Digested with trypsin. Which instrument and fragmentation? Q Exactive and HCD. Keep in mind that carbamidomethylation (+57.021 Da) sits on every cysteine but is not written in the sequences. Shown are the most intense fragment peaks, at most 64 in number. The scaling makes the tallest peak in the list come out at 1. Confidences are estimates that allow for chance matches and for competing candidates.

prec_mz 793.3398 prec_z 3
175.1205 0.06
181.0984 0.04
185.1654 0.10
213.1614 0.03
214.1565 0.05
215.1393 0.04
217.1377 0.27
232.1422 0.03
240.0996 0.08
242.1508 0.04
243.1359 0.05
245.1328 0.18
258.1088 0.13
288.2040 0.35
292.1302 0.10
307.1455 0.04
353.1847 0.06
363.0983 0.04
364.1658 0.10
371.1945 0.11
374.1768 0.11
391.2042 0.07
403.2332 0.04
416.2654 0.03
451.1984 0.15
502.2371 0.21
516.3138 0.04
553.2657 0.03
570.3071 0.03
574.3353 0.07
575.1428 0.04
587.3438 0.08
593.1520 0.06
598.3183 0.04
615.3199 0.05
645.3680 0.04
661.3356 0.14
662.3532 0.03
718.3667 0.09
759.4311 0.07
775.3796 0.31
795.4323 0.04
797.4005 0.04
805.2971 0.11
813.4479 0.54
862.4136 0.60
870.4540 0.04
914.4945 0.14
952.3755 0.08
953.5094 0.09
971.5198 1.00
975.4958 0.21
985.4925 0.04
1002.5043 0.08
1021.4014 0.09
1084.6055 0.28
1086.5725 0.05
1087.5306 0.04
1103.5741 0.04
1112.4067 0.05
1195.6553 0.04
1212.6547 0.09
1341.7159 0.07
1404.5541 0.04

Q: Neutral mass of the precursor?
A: 2376.998 Da. Working: subtract the proton mass 1.00728 from the m/z, then multiply by 3.

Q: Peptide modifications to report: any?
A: No.

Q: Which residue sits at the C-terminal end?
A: It is lysine (K).

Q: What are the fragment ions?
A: 307.1455 is y2 +CK; 364.1658 is y3 +G; 451.1984 is y4 +S; 661.3356 is y6 +PL; 775.3796 is y8 +GG; 862.4136 is y9 +S; 975.4958 is y10 +I; 213.1614 is b2 +LV; 952.3755 is b8; 1112.4067 is b9 +C; 185.1654 is a2; 363.0983 is SCD internal

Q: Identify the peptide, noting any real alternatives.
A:
1. LVSCDDDFCYQISGGPLSGCK, 99%
Apparently also in the isolation window: MLEQIGTPEALDLR (2+), giving 175.1205 is y1; 245.1328 is b2; 288.2040 is y2; 374.1768 is b3; 403.2332 is y3; 502.2371 is b4; 516.3138 is y4; 615.3199 is b5; 813.4479 is y7; 914.4945 is y8; 971.5198 is y9; 1084.6055 is y10; 1212.6547 is y11